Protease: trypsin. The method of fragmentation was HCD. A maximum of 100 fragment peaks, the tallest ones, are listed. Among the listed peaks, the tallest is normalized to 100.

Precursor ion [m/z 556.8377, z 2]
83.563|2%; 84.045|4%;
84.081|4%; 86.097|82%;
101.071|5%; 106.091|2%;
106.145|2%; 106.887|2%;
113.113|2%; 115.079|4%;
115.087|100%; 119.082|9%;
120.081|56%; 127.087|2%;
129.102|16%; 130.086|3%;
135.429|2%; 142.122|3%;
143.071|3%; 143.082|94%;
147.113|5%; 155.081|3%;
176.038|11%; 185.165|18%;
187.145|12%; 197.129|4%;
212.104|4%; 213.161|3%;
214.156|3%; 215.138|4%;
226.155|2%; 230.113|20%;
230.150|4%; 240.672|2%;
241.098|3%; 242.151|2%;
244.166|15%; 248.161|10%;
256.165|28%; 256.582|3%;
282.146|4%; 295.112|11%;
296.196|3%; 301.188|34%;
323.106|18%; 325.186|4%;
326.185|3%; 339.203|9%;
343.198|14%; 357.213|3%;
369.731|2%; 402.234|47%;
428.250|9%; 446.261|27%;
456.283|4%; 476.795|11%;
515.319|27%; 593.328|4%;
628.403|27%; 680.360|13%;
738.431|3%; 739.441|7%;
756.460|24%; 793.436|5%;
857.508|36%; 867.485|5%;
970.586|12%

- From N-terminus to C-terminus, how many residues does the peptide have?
  10 residues in total.

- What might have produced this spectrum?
  (+43.01)-VLTQLITGPK, probability 99%

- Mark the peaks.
  84.045 = Imm-Q-NH3, 84.081 = Imm-K-NH3, 86.097 = Imm-L/I, 101.071 = Imm-Q, 115.087 = a1, 127.087 = int GP-CO, 129.102 = y1-H2O, 130.086 = y1-NH3, 143.082 = b1, 147.113 = y1, 155.081 = int GP, 187.145 = int LT-CO, 197.129 = int LT-H2O, 212.104 = int TQ-H2O, 214.156 = int QL-CO, 215.138 = int LT, 226.155 = y2-H2O, 230.113 = int TQ, 242.151 = int QL, 244.166 = y2, 256.165 = b2, 301.188 = y3, 325.186 = int LTQ-H2O, 339.203 = b3-H2O, 343.198 = int LTQ, 357.213 = b3, 369.731 = y7-H2O²⁺, 402.234 = y4, 456.283 = int LTQL, 476.795 = y9-H2O²⁺, 515.319 = y5, 628.403 = y6, 739.441 = y7-NH3, 756.460 = y7, 857.508 = y8, 970.586 = y9

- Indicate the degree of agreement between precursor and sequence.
  Calculated m/z 556.8373 implies an error of +0.7 ppm.

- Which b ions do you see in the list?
  b1, b2 and b3.

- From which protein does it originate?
  Delta-sarcoglycan (SGCD, Q92629), residues 120 to 129.